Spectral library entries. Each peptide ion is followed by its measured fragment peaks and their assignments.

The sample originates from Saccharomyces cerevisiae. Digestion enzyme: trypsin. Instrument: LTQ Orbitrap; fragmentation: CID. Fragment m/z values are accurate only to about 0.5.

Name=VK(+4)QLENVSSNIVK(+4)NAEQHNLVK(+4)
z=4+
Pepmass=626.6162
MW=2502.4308
m/z (Th)  abundance annotation
-----------------------------
232.3     3
363.1     9         y3
394.3     6
528.9     4
534.5     3
535.2     4
563.8     11        y15+++
591.5     8
594.8     8         y10++
597.3     6
599.8     4
602.3     15        b5
605.2     7
609.1     8
613.4     5
614.3     9         y5
615.0     4
617.7     25
644.4     17        y11++
645.1     9
672.0     5
677.9     5
692.7     6
693.7     3
699.6     4
700.7     5
701.3     10        y12++
715.2     15        b13-H2O++ or y19+++
716.0     11
742.7     5
743.6     3
746.6     12
747.3     3
751.9     11
752.6     100
757.5     5
758.2     29        y13++ or y20+++
758.8     26
770.1     4
773.3     5
775.5     7
776.2     5
779.7     7
785.0     5
785.6     7
791.2     4
793.2     6
801.5     21        y14++
802.3     15
815.6     4
816.9     3         b15++
818.3     5
819.2     4
824.6     8
825.3     10
836.3     12
837.2     9
844.9     34        y15++
845.7     24
881.4     6         b16++
882.2     7
943.1     3
951.7     8
1016.1    7         y18++
//
Assignment confidence: near certain, 99%

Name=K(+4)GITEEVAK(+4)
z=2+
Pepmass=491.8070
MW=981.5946
m/z (Th)  abundance annotation
-----------------------------
151.1     4         y1
176.1     3
222.1     4         y2
273.2     2
283.3     4
285.3     2         b3-H2O
286.3     2
303.1     3
321.3     8         y3
386.4     3
395.4     2
413.6     3
426.7     4
442.3     5
445.5     7
450.5     9         y4
457.5     3
460.4     3
464.3     3
470.1     6
473.5     7
474.4     9
475.3     4
479.7     3
480.4     4
482.8     100       prec-H2O++
483.5     82
485.3     2
533.4     3         b5
578.8     3
579.6     5
580.7     3
587.8     2
593.5     3
600.4     4
601.3     2
613.4     3
614.5     5
625.7     3
628.8     3
644.3     3         b6-H2O
645.4     2
646.5     2
647.6     2
661.1     5
662.3     11        b6
679.7     4
680.5     16        y6
700.5     8
720.6     3
727.6     5
760.5     2
761.5     9         b7
792.8     3
793.6     10        y7
806.5     3
807.6     2
815.5     2         b8-NH3
831.6     4
832.5     21        b8
833.5     5
849.6     16
850.5     84        y8
851.5     16        y8 13C
//
Assignment confidence: near certain, 99%